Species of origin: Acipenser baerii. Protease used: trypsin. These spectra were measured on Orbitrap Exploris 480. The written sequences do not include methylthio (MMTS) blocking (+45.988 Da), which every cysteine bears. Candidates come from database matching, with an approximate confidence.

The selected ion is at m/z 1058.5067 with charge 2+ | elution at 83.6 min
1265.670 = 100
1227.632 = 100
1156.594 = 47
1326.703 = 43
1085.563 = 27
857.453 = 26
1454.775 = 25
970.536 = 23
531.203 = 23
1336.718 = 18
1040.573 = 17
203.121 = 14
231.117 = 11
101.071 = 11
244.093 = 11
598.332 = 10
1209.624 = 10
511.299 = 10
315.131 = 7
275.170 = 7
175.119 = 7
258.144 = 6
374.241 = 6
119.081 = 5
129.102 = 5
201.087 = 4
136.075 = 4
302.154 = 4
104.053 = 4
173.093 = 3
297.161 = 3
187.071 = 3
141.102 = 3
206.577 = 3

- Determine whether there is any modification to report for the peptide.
  No.

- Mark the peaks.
  - 1227.632: y(12)
- 1156.594: y(11)
- 1326.703: y(13)
- 1085.563: y(10)
- 857.453: y(8)
- 1454.775: y(14)
- 970.536: y(9)
- 531.203: b(5)
- 101.071: immonium Q
- 244.093: internal DQ
- 598.332: y(5)
- 1209.624: y(12)-H2O
- 511.299: y(4)
- 315.131: b(3)
- 275.170: y(2)
- 258.144: y(2)-NH3
- 374.241: y(3)
- 129.102: y(1)-H2O
- 104.053: immonium M
- 173.093: internal AT
- 187.071: b(2)

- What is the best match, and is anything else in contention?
  ADQDTMQVAADIATSSHVQK 99%

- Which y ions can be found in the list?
  y2, y3, y4, y5, y8, y9, y10, y11, y12, y13 and y14.

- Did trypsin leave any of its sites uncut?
  None were missed.

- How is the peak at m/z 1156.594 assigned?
  The ion observed at m/z 1156.594 is y(11). It represents the last 11 residues (ADIATSSHVQK), charge 1+.

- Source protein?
  Guanylate cyclase (EOD39_8564, A0A662YZ26, Acipenser ruthenus), residues 1689 to 1708.